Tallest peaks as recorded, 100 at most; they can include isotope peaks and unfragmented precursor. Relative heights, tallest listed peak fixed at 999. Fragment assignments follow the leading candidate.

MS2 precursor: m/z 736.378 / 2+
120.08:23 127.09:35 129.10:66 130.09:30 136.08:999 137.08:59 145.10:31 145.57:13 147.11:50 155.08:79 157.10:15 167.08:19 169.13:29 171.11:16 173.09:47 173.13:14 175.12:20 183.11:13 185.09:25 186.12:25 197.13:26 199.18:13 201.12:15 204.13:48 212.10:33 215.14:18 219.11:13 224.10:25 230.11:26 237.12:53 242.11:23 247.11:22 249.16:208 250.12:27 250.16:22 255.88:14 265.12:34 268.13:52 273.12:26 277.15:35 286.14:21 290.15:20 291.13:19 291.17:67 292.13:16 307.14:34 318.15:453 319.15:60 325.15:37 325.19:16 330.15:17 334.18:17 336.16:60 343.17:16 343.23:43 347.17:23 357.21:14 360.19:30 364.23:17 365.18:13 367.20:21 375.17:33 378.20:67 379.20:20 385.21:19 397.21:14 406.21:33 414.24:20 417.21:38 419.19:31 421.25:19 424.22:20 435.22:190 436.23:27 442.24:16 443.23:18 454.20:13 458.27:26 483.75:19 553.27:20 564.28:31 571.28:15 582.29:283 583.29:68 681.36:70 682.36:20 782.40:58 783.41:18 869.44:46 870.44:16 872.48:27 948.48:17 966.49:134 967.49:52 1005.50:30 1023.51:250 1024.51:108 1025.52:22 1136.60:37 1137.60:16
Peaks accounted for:
immonium F	120.08
y1-H2O	129.10
y1-NH3	130.09
immonium Y	136.08
immonium Y isotope	137.08
a2	145.10
y1	147.11
b2-H2O	155.08
int(PS-CO)	157.10
int(PS-H2O)	167.08
int(IG)	171.11
b2	173.09
int(TV-CO)	173.13
int(TV-H2O)	183.11
int(PS)	185.09
y2-H2O	186.12
int(TV)	201.12
y2	204.13
int(GPS-H2O)	224.10
int(TY-CO)	237.12
int(GPS)	242.11
int(TY-H2O)	247.11
int(YI-CO)	249.16
int(YI-CO) isotope	250.16
int(TY)	265.12
int(PST-H2O)	268.13
int(YI)	277.15
int(PST)	286.14
y3	291.17
int(FGS)	292.13
b3-H2O	318.15
b3-H2O isotope	319.15
int(YIG)	334.18
b3	336.16
y4-H2O	360.19
y4	378.20
y4 isotope	379.20
int(PSTV)	385.21
y5-H2O	417.21
y5	435.22
y5 isotope	436.23
y10++	483.75
y6-H2O	564.28
y6	582.29
y6 isotope	583.29
y7	681.36
y7 isotope	682.36
y8	782.40
y8 isotope	783.41
y9	869.44
y9 isotope	870.44
y10-H2O	948.48
y10	966.49
y10 isotope	967.49
y11-H2O	1005.50
y11	1023.51
y11 isotope	1024.51
y11 2nd isotope	1025.52
y12	1136.60
y12 isotope	1137.60
Leading candidate: ATYIGPSTVFGSSGK - 99%
Formula: C66H102N16O22
Monoisotopic mass: 1470.7355 Da
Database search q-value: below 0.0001
Protein match: Protein HIRA (HIRA, P54198)
Location: 100-114
Taxon: Homo sapiens
Measured neutral mass: 1470.741 Da
Order not fixed by the main ion series: A1-T2

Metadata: The analysed material came from Homo sapiens. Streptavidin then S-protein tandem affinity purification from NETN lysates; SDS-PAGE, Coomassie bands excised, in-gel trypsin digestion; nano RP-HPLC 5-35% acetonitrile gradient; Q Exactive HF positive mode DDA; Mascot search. Sample conditions: strain: HEK293T; material: cells; genotype: overexpression of SFB-tagged ASF1A; treatment: bait: SFB-ASF1A; extract: tandem affinity purification. The digestion used trypsin. The mass spectrometer used was Q Exactive HF, with HCD as the fragmentation method.